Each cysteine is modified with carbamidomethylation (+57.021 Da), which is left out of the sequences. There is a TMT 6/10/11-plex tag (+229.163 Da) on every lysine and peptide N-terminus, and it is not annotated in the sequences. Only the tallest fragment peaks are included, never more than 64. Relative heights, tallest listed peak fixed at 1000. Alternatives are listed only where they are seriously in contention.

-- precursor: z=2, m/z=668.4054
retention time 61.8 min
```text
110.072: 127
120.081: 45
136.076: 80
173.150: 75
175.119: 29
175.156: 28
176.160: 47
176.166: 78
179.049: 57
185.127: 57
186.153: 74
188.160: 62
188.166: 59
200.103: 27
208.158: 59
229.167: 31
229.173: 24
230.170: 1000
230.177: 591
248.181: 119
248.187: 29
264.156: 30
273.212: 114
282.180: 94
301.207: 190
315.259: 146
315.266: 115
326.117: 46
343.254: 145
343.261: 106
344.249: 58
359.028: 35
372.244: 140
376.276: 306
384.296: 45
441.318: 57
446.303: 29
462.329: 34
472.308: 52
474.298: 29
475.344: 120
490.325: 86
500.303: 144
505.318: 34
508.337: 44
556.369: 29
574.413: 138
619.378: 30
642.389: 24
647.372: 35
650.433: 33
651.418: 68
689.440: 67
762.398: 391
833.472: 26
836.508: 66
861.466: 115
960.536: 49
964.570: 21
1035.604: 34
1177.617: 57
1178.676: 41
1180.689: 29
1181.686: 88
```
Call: AAQFDVVK
Confidence in the match: very high
PTMs: only the fixed ones | Mass error: -0.1 ppm | Cleavages seen: 7 of 7 | Precursor neutral mass: 1334.796 Da | Stretches of unproven order: none
Labelled peaks:
y1	376.276
y2	475.344
y3	574.413
y4	689.440
y5	836.508
y6	964.570
y7	1035.604
b1	301.207
b2	372.244
b3	500.303
b4	647.372
b5	762.398
b6	861.466
b7	960.536
a1	273.212
a2	344.249
a3	472.308
a4	619.378
a6	833.472
immonium F	120.081
tag ion	230.170

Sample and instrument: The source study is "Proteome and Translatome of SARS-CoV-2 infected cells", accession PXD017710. organism=Homo sapiens. Experimental condition: run type: fraction series; material: cells; fraction: 5. Digest: trypsin. Spectra from Q Exactive HF, fragmentation method HCD.